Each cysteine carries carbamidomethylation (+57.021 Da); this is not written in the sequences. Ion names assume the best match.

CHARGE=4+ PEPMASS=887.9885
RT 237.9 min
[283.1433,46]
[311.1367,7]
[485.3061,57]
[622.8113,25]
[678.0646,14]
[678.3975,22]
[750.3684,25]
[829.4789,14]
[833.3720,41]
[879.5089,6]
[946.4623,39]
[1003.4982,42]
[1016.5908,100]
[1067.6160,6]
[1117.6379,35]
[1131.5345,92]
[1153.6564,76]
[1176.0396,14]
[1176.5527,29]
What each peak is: y4 485.3061; b12++ 622.8113; y19+++ 678.0646; y19+++ iso1 678.3975; b15-H2O++ 750.3684; y8 829.4789; b8 833.3720; b9 946.4623; y19++ 1016.5908; y21++ 1117.6379; b11 1131.5345; y11 1153.6564
Proposed sequence: [-17.0265]-QVGDHLAELGQLATTPEANIIKLPNISASVPQLK, probability 90%
PTMs: cyclisation to pyroglutamate on the N-terminus; Elemental formula: C158H262N42O50; Calculated mass: 3547.9250 Da; Error: -0.0 ppm; Matched intensity: 78%; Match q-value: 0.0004; Organism: Pseudomonas putida; Residues the ladder does not order: Q1-E8, G10-Q11, P16-L23, P24-I26, S27-V30, P31-K34

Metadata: The sample originates from Pseudomonas putida KT2440. Conditions of this sample: strain: PaW85 (KT2440 isogenic); material: whole cells; genotype: truA deletion; medium: M9 glucose + casamino acids; time: mid-log phase. The digestion used trypsin. Instrument: LTQ Orbitrap XL.